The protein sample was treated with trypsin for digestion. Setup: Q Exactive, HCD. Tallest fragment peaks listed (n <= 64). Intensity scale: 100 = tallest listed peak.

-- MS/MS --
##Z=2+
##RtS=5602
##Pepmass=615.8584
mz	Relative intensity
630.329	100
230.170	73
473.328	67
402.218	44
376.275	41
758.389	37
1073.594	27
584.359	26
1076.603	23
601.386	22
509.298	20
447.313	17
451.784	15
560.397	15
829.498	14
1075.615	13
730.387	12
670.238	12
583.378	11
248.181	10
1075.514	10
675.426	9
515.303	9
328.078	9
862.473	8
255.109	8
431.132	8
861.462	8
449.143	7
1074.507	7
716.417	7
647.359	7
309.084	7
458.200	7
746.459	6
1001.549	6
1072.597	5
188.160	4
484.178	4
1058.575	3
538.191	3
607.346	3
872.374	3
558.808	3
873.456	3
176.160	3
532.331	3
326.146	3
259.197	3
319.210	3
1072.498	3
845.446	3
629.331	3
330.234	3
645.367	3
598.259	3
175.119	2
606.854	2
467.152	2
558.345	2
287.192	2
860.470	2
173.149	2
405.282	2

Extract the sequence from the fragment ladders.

The neutral mass is 1229.702 Da for the 2+ precursor at m/z 615.8584.

From the C-terminus, the y series, with water plus one proton (19.018) as its origin:
y1 376.275: +357.257 = K(+229.16)
y2 473.328: +97.053 = P
y3 601.386: +128.058 = Q
y4 716.417: +115.031 = D
y5 829.498: +113.081 = L/I
From the end of the y ladder to the whole peptide (MH+): 401.21 = possibly D + G, after taking off the terminal +229.16 (order not shown)

The b ladder begins at 1.007 (a proton) and is read from the N-terminus:
b1 287.192: +286.185 = G with the terminal +229.16
b2 402.218: +115.026 = D
b3 515.303: +113.085 = L/I
b4 630.329: +115.026 = D
b5 758.389: +128.060 = Q
MH+ - H2O - last b ion: 454.31 = possibly K(+229.16) + P (order not shown)

The peptide in the match is [TMT6plex]-GDLDQPK[TMT6plex], at 1229.702 Da by calculation. Caveat: nothing in these steps tells L from I.

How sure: 0.99
Fragment annotation: [(230.17, "whole tag"), (259.20, "a1"), (287.19, "b1"), (376.28, "y1"), (402.22, "b2"), (473.33, "y2"), (515.30, "b3"), (583.38, "y3-H2O"), (584.36, "y3-NH3"), (601.39, "y3"), (606.85, "precursor-H2O²⁺"), (607.35, "precursor-NH3²⁺"), (630.33, "b4"), (716.42, "y4"), (758.39, "b5"), (829.50, "y5")]